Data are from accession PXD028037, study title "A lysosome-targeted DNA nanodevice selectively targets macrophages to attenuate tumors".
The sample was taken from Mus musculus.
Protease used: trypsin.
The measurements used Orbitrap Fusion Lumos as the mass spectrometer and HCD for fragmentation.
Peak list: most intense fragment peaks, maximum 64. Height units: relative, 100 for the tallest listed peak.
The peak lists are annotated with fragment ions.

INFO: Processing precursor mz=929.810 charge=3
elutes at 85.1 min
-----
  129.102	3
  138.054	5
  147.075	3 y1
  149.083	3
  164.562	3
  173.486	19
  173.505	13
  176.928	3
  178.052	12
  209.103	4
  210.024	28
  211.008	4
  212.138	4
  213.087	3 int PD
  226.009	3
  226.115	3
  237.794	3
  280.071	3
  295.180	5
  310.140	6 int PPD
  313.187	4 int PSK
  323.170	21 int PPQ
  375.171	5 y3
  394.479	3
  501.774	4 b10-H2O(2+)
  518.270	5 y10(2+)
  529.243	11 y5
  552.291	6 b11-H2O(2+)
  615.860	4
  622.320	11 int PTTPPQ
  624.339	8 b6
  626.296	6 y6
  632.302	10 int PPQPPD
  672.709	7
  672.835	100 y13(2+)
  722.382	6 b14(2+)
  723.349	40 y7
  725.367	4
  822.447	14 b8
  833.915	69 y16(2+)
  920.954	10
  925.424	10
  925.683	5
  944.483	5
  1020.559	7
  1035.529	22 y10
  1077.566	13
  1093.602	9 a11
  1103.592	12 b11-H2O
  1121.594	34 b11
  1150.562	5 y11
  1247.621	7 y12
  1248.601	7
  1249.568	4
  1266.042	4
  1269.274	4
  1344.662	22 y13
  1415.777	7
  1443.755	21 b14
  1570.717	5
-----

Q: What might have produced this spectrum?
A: RPTTPAPTPTTPPQPPDPSKPPPGPMQ (0.99)

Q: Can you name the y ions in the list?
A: y1, y3, y5, y6, y7, y10, y11, y12, y13 and y16.

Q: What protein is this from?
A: E3 ubiquitin-protein ligase PPP1R11 (Ppp1r11, A5A4Y9), residues 104 to 130.